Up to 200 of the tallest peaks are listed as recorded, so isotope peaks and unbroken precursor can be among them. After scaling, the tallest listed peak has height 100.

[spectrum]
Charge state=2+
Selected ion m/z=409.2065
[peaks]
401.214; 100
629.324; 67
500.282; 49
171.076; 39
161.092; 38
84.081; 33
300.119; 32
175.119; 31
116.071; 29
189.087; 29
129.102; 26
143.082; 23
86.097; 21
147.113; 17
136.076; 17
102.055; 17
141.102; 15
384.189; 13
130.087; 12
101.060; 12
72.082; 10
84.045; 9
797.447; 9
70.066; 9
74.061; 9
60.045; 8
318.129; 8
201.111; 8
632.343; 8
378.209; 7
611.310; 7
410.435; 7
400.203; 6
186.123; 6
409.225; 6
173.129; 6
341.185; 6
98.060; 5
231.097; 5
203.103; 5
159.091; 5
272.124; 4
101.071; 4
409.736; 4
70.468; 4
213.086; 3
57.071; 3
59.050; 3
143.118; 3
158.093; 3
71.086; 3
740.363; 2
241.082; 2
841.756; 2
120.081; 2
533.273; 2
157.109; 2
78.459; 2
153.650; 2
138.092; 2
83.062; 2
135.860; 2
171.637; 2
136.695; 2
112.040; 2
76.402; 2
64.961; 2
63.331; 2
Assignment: STEVPER
Assignment confidence: good
PTMs: none; Calculated monoisotopic mass: 816.3977 Da; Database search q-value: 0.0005; Stretches of unproven order: S1-T2, P5-E6
Ions assigned:
60.045,a1
70.066,imm. P
72.082,imm. V
74.061,imm. T
84.045,imm. E-H2O
102.055,imm. E
157.109,y1-H2O
158.093,y1-NH3
161.092,a2
171.076,b2-H2O
175.119,y1
189.087,b2
203.103,internal TE-CO
213.086,internal TE-H2O
231.097,internal TE
300.119,b3-H2O
318.129,b3
384.189,y3-NH3
400.203,precursor-H2O++
401.214,y3
500.282,y4
611.310,y5-H2O
629.324,y5

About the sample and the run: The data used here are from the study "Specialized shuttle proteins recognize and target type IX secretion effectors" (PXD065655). The sample derives from Flavobacterium johnsoniae. Recorded for this sample: strain: CJ1827 (streptomycin-resistant derivative of ATCC 17061); material: cell lysate; medium: Casitone Yeast Extract (CYE); extract: anti-GFP co-immunoprecipitation after DSSO cross-linking. The digesting enzyme was trypsin. Measurements were performed with Q Exactive Plus as the instrument. Multiply charged fragments may be listed at their singly charged m/z, since the data were charge-deconvoluted.